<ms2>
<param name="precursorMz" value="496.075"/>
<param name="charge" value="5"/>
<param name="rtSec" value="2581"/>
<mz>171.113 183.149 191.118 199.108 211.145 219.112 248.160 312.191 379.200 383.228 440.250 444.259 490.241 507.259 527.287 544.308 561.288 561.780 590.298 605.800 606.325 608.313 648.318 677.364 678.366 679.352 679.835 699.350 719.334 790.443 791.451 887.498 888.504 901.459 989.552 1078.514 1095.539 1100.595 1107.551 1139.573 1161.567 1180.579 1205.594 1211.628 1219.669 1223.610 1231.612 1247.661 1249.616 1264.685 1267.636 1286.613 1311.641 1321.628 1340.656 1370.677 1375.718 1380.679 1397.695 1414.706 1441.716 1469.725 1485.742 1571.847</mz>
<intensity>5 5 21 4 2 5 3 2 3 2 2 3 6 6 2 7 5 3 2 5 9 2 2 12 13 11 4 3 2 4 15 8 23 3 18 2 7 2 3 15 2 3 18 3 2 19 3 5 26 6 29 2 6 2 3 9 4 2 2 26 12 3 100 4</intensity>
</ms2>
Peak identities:
y(2) +TK: 248.160
y(3) +M: 379.200
y(4) +Q: 507.259
y(5) +V: 606.325
y(6) +A: 677.364
y(7) +I: 790.443
y(8) +P: 887.498
y(8)++: 444.259
b(5): 544.308
b(8) +LED: 901.459
b(10) +KA: 1100.595
b(11) +F: 1247.661
b(12) +Q: 1375.718
b(4)-NH3: 440.250
b(5)-NH3: 527.287
b(12)-H2O++: 679.352
b(14)-H2O: 1571.847
a(11): 1219.669
Peptide candidates:
* KTLNSLEDKAFQLTPIAVQMTK (0.99)
Mods: none; Chemical formula: C110H186N28O34S; Monoisotopic mass: 2475.3407 Da; Cleavages seen: 12 of 21; Observed mass: 2475.339 Da; Order taken from the database: K1-S5, L6-D8, K9-A10, L13-T14, T21-K22

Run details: Proteolysis: trypsin. Instrument of acquisition: Q Exactive Plus.